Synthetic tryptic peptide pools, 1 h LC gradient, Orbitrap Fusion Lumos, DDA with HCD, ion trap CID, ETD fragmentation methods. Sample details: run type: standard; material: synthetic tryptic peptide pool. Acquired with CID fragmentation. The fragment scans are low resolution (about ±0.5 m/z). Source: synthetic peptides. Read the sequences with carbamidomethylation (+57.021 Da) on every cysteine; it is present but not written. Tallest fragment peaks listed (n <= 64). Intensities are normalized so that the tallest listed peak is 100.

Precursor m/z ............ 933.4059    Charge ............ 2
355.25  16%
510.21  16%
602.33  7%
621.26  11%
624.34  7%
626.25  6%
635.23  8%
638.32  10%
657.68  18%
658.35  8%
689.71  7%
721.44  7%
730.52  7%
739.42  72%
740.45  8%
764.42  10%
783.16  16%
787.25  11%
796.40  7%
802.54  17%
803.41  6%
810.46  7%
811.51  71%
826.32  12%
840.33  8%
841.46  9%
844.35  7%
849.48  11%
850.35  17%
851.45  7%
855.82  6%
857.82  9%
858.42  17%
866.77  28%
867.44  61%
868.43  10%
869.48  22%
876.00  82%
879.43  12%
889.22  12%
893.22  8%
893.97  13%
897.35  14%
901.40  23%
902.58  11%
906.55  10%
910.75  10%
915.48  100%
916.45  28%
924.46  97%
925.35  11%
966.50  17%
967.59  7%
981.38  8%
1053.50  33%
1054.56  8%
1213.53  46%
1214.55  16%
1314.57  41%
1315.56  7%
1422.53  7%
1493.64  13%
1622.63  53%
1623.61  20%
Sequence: DEGSYTCSVQTQHEPK
Match confidence: confident, 99%
Elemental formula: C76H116N22O31S
Share of listed intensity explained: 63%
Backbone bonds with an ion: 13 of 15
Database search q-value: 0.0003
Precursor neutral mass: 1864.797 Da
Termini: one end was not made by the enzyme
Fragment assignments:
355.25  16% "y3-18"
510.21  16% "y4"
602.33  7% "n/a"
621.26  11% "y5-17"
624.34  7% "n/a"
626.25  6% "n/a"
635.23  8% "b6-18"
638.32  10% "y5"
657.68  18% "n/a"
658.35  8% "n/a"
689.71  7% "n/a"
721.44  7% "y6-18"
730.52  7% "y12-18^2"
739.42  72% "y6"
740.45  8% "y6 13C"
764.42  10% "n/a"
783.16  16% "y13^2"
787.25  11% "n/a"
796.40  7% "n/a"
802.54  17% "y14-18^2"
803.41  6% "n/a"
810.46  7% "n/a"
811.51  71% "y14^2"
826.32  12% "n/a"
840.33  8% "n/a"
841.46  9% "n/a"
844.35  7% "n/a"
849.48  11% "y7-18"
850.35  17% "y7-17"
851.45  7% "y7-17 13C"
855.82  6% "n/a"
857.82  9% "n/a"
858.42  17% "n/a"
866.77  28% "n/a"
867.44  61% "y7"
868.43  10% "y7 13C"
869.48  22% "n/a"
876.00  82% "y15^2"
879.43  12% "n/a"
889.22  12% "n/a"
893.22  8% "n/a"
893.97  13% "n/a"
897.35  14% "n/a"
901.40  23% "n/a"
902.58  11% "n/a"
906.55  10% "n/a"
910.75  10% "n/a"
915.48  100% "n/a"
916.45  28% "n/a"
924.46  97% "precursor-18^2"
925.35  11% "n/a"
966.50  17% "y8"
967.59  7% "y8 13C"
981.38  8% "b9-18"
1053.50  33% "y9"
1054.56  8% "y9 13C"
1213.53  46% "y10"
1214.55  16% "y10 13C"
1314.57  41% "y11"
1315.56  7% "y11 13C"
1422.53  7% "n/a"
1493.64  13% "b13"
1622.63  53% "b14"
1623.61  20% "b14 13C"